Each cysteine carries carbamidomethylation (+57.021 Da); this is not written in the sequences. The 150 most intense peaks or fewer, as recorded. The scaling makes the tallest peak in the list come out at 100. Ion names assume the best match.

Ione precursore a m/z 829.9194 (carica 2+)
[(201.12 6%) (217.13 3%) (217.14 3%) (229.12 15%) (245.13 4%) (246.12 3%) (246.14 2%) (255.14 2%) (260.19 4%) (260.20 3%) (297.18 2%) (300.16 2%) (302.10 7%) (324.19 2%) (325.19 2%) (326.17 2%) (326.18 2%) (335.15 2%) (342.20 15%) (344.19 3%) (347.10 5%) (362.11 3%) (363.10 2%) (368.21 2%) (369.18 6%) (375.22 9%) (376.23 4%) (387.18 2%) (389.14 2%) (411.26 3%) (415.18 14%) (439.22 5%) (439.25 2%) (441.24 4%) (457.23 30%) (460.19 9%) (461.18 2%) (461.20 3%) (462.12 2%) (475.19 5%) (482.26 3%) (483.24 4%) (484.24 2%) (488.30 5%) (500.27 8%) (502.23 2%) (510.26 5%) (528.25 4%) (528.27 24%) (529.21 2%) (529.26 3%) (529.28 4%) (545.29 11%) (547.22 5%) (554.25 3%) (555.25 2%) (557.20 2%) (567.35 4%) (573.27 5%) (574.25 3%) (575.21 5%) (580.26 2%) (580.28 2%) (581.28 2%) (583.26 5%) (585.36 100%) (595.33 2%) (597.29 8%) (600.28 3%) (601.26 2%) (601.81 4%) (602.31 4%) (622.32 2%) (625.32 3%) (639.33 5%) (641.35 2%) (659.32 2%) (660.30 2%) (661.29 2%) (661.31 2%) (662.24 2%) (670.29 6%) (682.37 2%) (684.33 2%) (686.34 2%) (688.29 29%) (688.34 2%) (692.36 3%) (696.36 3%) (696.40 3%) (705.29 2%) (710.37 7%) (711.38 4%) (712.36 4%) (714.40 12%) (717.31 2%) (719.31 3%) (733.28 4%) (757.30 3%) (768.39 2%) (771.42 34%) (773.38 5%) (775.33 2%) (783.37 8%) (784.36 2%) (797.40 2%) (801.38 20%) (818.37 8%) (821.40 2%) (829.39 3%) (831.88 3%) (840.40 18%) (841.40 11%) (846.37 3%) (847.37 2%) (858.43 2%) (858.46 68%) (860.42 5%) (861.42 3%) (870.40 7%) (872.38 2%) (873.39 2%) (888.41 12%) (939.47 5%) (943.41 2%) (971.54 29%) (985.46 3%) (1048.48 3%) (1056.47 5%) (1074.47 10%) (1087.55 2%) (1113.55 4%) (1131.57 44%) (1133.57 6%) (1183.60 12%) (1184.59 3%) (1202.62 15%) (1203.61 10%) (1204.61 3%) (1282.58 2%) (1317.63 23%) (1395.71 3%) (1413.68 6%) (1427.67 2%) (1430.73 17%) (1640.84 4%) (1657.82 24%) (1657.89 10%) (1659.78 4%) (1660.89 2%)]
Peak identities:
y2+ 260.20
y3+ 375.22
y4+ 488.30
y5+ 585.36
y6+ 714.40
y7+ 771.42
y8+ 858.46
y9+ 971.54
y10+ 1131.57
y11+ 1202.62
y11++ 601.81
y12+ 1317.63
y12++ 659.32
y13+ 1430.73
b2+ 229.12
b3+ 342.20
b4+ 457.23
b5+ 528.27
b6+ 688.29
b7+ 801.38
b8+ 888.41
b10+ 1074.47
y5-H2O+ 567.35
y6-H2O+ 696.40
y10-H2O+ 1113.55
y13-NH3+ 1413.68
b3-H2O+ 324.19
b4-H2O+ 439.22
b5-H2O+ 510.26
b6-H2O+ 670.29
b7-H2O+ 783.37
b8-H2O+ 870.40
b10-H2O+ 1056.47
a2+ 201.12
a5+ 500.27
a6+ 660.30
a7+ 773.38
a8+ 860.42
precursor-NH3++ 821.40
int LDA 300.16
int DAC 347.10
int LSGE 387.18
int PLDL 439.25
int LDAC 460.19
y3+ isotope 376.23
y11++ isotope 602.31
a8+ isotope 861.42
First choice: DLLDACLSGEPLDLK
Assignment confidence: confident, 99%
Elemental formula: C71H119N17O26S; Calculated mass: 1657.8233 Da; Mass error: +0.6 ppm; Cleavages seen: 12 of 14; Taxon: Caulobacter vibrioides; Neutral mass: 1657.824 Da; Order taken from the database: D1-L2, L14-K15
Probably co-isolated: IMDDPFVGSLTFCR, 2+, precursor 829.39. Ions: b2+ 245.13, y2+ 335.15, b4+ 475.19, y4+ 583.26, b6+ 719.31, b7+ 818.37, y7+ 840.40, y8+ 939.47, y10+ 1183.60

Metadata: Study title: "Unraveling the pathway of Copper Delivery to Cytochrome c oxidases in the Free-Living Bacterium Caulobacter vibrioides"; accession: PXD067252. Taxon: Caulobacter vibrioides NA1000. Sample details: strain: NA1000; material: whole cells. The peptides come from proteins digested with trypsin. Run on timsTOF Pro.